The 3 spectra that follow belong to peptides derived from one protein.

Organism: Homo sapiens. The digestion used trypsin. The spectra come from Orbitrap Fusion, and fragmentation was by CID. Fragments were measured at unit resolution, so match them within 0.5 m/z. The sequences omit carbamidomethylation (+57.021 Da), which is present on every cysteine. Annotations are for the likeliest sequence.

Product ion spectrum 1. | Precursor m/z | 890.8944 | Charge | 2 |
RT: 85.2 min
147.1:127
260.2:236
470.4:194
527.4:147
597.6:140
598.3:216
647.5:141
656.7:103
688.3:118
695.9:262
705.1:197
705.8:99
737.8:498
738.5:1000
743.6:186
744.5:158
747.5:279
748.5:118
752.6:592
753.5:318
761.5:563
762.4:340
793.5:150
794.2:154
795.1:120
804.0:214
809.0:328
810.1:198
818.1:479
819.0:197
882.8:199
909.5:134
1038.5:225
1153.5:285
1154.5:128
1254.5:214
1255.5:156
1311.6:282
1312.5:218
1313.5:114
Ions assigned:
- y1 +Q, 147.1
- y2 +L, 260.2
- y4 +PL, 470.4
- y5 +G, 527.4
- y7 +DT, 743.6
- b8, 909.5
- b9 +E, 1038.5
- b10 +D, 1153.5
- b11 +T, 1254.5
- b12 +G, 1311.6
- b13(2+) +P, 705.1
- b14(2+) +L, 761.5
- b15(2+) +L, 818.1
- b14-H2O(2+), 752.6
- b15-H2O(2+), 809.0
- b10 isotope, 1154.5
- b11 isotope, 1255.5
- b12 isotope, 1312.5
Peptide call: GRDDCGTFEDTGPLLQ, 99%

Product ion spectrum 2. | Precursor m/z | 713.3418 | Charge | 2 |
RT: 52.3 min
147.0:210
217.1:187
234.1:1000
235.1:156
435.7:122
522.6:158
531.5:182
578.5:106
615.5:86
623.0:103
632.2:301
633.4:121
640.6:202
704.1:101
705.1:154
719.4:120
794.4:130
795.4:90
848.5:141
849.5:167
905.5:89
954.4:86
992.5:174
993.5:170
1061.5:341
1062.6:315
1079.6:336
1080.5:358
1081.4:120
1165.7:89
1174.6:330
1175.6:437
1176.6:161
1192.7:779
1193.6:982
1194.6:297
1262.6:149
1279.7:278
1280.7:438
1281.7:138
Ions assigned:
- y1 +Q, 147.0
- y2 +S, 234.1
- y6, 578.5
- y8 +SE, 794.4
- b5, 632.2
- b6 +S, 719.4
- b7 +E, 848.5
- b8 +G, 905.5
- b9 +S, 992.5
- b10 +S, 1079.6
- b11 +I, 1192.7
- b12 +S, 1279.7
- y2-NH3, 217.1
- b5-NH3, 615.5
- b10-H2O, 1061.5
- b11-H2O, 1174.6
- b11-NH3, 1175.6
- b12-NH3, 1262.6
- b11-NH3 isotope, 1176.6
Peptide call: KFQDLSEGSSISQ, 90%

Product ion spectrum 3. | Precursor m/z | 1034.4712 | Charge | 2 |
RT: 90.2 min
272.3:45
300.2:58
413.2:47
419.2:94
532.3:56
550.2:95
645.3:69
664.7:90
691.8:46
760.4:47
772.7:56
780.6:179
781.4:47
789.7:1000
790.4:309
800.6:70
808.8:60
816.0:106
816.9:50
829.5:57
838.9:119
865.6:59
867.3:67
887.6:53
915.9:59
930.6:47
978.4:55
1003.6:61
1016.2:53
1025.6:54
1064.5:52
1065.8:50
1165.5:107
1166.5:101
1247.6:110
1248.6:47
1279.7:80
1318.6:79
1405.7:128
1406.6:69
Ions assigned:
- y4, 419.2
- y5 +L, 532.3
- y9, 1003.6
- y11 +DE, 1247.6
- y12 +A, 1318.6
- y13 +S, 1405.7
- b5, 550.2
- p-H2O(2+), 1025.6
- y11 isotope, 1248.6
Peptide call: SFAEDISADEDDQILSQGK, 99%

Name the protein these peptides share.
Ribosomal RNA processing protein 1 homolog B (RRP1B, Q14684).

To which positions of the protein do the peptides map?
GRDDCGTFEDTGPLLQ (282-297), KFQDLSEGSSISQ (330-342), SFAEDISADEDDQILSQGK (344-362).

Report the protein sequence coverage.
48 of 758 residues, which is 6%.